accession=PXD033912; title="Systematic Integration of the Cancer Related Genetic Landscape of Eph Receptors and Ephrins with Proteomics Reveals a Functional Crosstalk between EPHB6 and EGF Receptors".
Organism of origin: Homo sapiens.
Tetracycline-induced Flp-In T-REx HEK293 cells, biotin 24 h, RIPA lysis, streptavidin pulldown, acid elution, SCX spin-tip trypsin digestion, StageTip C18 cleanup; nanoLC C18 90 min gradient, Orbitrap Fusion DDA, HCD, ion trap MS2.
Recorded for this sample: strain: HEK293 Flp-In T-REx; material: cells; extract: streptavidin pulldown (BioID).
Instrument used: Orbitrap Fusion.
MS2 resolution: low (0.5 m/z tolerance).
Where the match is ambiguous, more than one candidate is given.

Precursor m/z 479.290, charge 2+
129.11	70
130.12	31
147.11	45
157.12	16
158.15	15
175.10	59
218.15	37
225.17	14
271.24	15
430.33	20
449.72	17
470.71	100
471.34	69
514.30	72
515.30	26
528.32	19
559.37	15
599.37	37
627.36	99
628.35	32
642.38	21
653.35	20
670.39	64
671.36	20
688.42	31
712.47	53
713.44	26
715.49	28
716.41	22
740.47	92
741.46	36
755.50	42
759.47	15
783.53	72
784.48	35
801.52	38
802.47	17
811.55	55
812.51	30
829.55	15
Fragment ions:
147.11  y1 +K
430.33  y4 +ALV
559.37  y5 +E
688.42  y6 +Q[Deamidated]
801.52  y7 +L
528.32  b4
599.37  b5 +A
712.47  b6 +L
811.55  b7 +V
271.24  y5-H2O(2+)
129.11  a1 or y1-H2O
470.71  precursor-H2O(2+)
713.44  b6+i
802.47  y7+i
812.51  b7+i
Sequence: RLQ[Deamidated]EALVK (0.99)
Modifications: deamidation on Q3
Elemental formula: C42H76N12O13
Bonds covered: 7 of 7
Measured neutral mass: 956.565 Da
Residues whose order the peaks leave open: none